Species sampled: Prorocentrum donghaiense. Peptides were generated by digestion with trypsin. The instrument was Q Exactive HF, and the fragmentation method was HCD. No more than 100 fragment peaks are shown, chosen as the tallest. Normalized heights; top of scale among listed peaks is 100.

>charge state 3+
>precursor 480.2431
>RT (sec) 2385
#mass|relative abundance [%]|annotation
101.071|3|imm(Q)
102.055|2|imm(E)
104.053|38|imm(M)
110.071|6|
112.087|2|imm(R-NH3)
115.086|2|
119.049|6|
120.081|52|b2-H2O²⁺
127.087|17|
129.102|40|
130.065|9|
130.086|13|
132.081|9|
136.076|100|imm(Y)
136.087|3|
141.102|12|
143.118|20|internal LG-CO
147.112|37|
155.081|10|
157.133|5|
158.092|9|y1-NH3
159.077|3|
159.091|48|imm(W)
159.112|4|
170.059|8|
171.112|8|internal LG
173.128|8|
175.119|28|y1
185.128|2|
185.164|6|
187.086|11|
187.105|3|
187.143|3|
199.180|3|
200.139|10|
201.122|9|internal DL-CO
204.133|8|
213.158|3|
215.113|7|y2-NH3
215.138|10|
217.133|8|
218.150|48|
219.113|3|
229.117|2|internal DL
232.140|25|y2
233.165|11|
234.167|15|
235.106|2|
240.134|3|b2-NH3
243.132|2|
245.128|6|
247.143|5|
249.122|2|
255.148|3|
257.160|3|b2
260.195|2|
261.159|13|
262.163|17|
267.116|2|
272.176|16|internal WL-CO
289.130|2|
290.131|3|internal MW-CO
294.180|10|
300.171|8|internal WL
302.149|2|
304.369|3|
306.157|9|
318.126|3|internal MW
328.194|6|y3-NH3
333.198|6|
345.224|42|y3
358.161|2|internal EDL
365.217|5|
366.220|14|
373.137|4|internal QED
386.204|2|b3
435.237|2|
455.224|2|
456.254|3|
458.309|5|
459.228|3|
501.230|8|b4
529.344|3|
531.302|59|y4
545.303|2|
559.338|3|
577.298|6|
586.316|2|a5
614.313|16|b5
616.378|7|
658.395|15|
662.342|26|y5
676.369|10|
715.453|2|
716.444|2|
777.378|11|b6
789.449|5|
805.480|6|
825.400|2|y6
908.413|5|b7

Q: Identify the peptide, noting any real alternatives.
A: KQEDLYMWLGR - secure